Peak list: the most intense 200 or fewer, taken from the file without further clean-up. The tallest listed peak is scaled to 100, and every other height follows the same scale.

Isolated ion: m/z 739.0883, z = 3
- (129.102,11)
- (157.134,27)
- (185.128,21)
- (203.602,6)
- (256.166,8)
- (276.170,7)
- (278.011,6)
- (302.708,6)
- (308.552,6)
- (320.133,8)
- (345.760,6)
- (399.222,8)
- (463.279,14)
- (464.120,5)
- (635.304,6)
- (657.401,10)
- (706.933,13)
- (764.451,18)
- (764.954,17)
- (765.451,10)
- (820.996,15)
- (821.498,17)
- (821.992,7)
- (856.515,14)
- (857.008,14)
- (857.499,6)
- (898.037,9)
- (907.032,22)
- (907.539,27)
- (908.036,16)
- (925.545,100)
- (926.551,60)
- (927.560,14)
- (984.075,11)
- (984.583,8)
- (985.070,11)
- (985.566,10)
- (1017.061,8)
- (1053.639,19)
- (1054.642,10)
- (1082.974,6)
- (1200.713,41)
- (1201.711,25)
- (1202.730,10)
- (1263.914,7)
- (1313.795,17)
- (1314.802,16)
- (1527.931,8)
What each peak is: 925.545 -> y_8; 463.279 -> y_8++; 1053.639 -> y_9 +K; 1200.713 -> y_10 +F; 1313.795 -> y_11 +I; 657.401 -> y_11++; 706.933 -> y_12++ +V; 764.451 -> y_13++ +D; 820.996 -> y_14++ +L; 856.515 -> y_15++ +A; 907.032 -> y_16++ +T; 185.128 -> b_2 +AL; 256.166 -> b_3 +A; 898.037 -> y_16-H2O++; 157.134 -> a_2; 276.170 -> int(FK); 399.222 -> int(ALDV); 764.954 -> y_13++ iso1; 765.451 -> y_13++ iso2; 821.498 -> y_14++ iso1; 821.992 -> y_14++ iso2; 907.539 -> y_16++ iso1; 908.036 -> y_16++ iso2; 926.551 -> y_8 iso1; 927.560 -> y_8 iso2; 1054.642 -> y_9 iso1; 1201.711 -> y_10 iso1; 1314.802 -> y_11 iso1
Best hit: ALAM[Oxidation]TALDVIFKPQLLEGIR 99%
PTMs: oxidation on M4
Monoisotopic mass: 2214.2446 Da
Precursor mass error: -0.7 ppm
Matched intensity: 78%
Cleavages seen: 11 of 19
Order not shown by the fragments: A1-L2, P13-R20

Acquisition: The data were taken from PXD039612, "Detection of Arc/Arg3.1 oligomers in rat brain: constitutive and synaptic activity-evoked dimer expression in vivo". The sample comes from Rattus norvegicus. The proteins underwent trypsin digestion. Fragment spectra were generated by HCD and measured on Orbitrap Exploris 480.